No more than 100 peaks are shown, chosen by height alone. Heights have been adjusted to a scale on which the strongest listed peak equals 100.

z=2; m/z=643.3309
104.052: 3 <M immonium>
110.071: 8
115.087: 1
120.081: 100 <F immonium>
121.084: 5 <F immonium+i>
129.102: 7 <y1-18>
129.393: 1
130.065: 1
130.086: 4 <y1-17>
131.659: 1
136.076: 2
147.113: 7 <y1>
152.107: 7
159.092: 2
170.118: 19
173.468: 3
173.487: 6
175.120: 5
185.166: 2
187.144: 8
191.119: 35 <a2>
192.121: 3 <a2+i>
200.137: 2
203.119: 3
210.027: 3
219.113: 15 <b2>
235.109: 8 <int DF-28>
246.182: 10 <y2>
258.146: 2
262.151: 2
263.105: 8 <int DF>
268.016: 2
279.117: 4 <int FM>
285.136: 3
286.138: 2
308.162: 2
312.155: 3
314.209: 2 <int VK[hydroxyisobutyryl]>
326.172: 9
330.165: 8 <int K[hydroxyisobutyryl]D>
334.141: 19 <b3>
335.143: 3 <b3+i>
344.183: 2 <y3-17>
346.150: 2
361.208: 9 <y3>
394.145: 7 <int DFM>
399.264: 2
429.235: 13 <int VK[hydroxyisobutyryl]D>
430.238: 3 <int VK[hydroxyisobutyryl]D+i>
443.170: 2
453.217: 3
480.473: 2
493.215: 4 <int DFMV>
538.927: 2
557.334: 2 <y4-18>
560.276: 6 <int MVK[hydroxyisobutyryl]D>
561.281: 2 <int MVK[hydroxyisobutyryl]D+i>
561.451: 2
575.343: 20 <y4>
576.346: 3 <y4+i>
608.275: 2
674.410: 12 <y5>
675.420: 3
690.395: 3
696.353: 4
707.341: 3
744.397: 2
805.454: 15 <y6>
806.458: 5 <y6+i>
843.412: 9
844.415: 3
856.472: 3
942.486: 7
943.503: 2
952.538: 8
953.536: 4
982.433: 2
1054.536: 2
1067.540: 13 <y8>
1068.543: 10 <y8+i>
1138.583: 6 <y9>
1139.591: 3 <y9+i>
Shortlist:
1) FADFMVK[hydroxyisobutyryl]DVK 0.90
Modifications: hydroxyisobutyrylation on K7 | Error: +3.8 ppm | Bonds covered: 9 of 9 | Protein match: Glycine--tRNA ligase (Gars1, Q9CZD3) | Residues: 188-197 | Residues the ladder does not order: none

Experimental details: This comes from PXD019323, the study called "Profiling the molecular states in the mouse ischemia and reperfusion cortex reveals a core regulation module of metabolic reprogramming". The sample material stems from Mus musculus. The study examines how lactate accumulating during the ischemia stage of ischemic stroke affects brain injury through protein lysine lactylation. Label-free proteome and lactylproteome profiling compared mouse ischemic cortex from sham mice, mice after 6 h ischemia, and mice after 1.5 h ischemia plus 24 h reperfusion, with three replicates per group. Protease used: trypsin. Precursors were fragmented using HCD; instrument: Q Exactive Plus.